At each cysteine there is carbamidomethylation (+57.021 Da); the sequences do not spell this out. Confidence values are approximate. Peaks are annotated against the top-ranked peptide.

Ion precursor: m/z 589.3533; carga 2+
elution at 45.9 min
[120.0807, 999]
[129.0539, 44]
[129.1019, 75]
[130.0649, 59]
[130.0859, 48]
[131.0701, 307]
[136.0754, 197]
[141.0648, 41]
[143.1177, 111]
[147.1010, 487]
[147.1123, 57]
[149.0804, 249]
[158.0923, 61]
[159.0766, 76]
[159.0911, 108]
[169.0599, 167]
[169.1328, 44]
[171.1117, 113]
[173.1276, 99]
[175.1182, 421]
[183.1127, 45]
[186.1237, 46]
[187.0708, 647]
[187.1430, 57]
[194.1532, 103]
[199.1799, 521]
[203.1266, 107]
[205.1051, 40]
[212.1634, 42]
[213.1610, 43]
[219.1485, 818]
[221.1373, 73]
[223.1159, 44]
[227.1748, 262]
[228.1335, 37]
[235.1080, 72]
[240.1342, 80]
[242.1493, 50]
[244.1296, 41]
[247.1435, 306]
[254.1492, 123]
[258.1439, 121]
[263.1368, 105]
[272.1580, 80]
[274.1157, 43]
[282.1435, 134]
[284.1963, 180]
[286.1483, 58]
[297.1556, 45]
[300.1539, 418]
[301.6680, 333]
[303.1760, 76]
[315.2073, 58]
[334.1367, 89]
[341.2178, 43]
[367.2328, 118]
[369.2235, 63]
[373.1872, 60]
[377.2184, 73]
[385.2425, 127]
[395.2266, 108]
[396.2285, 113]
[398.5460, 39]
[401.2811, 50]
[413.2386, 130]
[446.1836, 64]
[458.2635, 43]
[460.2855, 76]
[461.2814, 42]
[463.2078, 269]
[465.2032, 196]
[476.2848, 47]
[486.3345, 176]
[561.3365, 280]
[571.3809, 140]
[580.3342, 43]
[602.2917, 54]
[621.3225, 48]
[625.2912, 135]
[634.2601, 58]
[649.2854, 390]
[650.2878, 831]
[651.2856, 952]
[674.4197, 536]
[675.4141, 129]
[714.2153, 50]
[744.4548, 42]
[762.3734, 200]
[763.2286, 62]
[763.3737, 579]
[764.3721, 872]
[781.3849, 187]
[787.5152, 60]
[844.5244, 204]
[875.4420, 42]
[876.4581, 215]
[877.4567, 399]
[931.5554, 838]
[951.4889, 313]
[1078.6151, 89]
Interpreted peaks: 175.1182 -> y1, 460.2855 -> y4, 561.3365 -> y5, 674.4197 -> y6, 844.5244 -> y8, 931.5554 -> y9, 1078.6151 -> y10, 247.1435 -> b2, 158.0923 -> y1-NH3, 373.1872 -> b4-H2O, 219.1485 -> a2, 240.1342 -> internal SGI-H2O, 258.1439 -> internal SGI, 284.1963 -> internal GIL, 385.2425 -> internal GILT, 120.0807 -> imm. F
Peptide matches:
1) VFSGILTTALR: 0.99
PTMs: none
Formula: C54H92N14O15
Matched intensity: 28%
Backbone bonds with an ion: 7 of 10
Residues the ladder does not order: G4-I5, T8-L10

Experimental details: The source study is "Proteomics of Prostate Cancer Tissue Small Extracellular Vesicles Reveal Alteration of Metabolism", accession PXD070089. Sample species: Mus musculus. Sample conditions: material: prostate tissue small extracellular vesicles; extract: ultracentrifugation with iodixanol density cushion. Protease used: trypsin. The fragmentation method was HCD, and the measurements were made on Q Exactive HF.